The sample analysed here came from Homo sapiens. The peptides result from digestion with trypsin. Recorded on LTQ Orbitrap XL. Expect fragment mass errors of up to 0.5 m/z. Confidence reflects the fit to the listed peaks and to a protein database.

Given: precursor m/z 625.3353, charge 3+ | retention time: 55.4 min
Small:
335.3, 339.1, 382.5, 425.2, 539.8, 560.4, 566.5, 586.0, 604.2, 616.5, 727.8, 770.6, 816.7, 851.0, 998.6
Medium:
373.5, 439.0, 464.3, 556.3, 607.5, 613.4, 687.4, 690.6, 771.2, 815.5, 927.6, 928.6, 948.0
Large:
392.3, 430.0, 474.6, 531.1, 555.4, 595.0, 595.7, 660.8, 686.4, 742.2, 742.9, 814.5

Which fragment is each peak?
335.3 is y2; 339.1 is b6++; 382.5 is b7++; 392.3 is y3; 430.0 is b8-H2O++; 439.0 is b8++; 464.3 is b4; 474.6 is b9++; 531.1 is b10++; 555.4 is y4; 586.0 is b11-H2O++; 595.0 is b11++; 660.8 is b12++; 686.4 is y5; 687.4 is y5 M+1; 742.2 is b13++; 770.6 is b14++; 814.5 is y6; 815.5 is y6 M+1; 927.6 is y7; 928.6 is y7 M+1; 948.0 is b9; 998.6 is y8

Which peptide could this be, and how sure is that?
IRGHVLSLALQMYGC[Carbamidomethyl]R
P(correct): 0.99

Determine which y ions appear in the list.
y2, y3, y4, y5, y6, y7 and y8.

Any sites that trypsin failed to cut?
1: after R2.